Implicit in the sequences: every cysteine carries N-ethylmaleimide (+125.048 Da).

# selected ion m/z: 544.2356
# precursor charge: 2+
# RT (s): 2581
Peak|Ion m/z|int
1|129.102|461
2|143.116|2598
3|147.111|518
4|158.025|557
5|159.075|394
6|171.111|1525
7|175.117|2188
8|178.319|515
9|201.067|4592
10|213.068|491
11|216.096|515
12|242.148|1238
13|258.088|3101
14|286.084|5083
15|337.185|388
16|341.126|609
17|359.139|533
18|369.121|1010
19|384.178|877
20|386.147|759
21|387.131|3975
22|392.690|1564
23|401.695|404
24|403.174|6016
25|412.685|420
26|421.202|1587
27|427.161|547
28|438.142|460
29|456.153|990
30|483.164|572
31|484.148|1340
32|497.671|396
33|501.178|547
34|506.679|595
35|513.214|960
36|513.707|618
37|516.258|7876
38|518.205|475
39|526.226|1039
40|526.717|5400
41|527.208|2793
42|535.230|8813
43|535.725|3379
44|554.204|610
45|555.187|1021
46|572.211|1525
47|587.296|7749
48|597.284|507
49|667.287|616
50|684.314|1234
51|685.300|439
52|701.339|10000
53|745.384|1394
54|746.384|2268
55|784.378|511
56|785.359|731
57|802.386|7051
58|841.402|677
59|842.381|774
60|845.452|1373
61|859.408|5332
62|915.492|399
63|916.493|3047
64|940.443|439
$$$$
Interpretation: CGTNAICR
How sure: confident
Could also be: none in contention
Calculated mass: 1086.4587 Da
Explained intensity: 73%
Bond coverage: 7 of 7
Precursor neutral mass: 1086.457 Da
Marked peaks: 159.075: internal-GT; 175.117: y1; 201.067: a1; 216.096: internal-TN; 258.088: a2; 286.084: b2; 359.139: a3; 369.121: b3-H2O; 386.147: y2-NH3; 387.131: b3; 392.690: y6-H2O²⁺; 401.695: y6²⁺; 403.174: y2; 421.202: y7-H2O²⁺; 483.164: b4-H2O; 484.148: b4-NH3; 501.178: b4; 516.258: y3; 535.230: precursor-H2O²⁺; 535.725: precursor-NH3²⁺; 554.204: b5-H2O; 555.187: b5-NH3; 572.211: b5; 587.296: y4; 667.287: b6-H2O; 684.314: y5-NH3; 685.300: b6; 701.339: y5; 784.378: y6-H2O; 785.359: y6-NH3; 802.386: y6; 841.402: y7-H2O; 842.381: y7-NH3; 859.408: y7

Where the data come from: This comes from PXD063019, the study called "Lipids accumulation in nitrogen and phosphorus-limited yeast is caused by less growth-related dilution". Species in the dataset: Yarrowia lipolytica and Rhodotorula toruloides. Sample conditions: strain: IFO0880; material: cells; method: label-free data-dependent acquisition, Orbitrap Fusion Lumos. Proteins were subjected to digestion with trypsin. Dissociation method: HCD.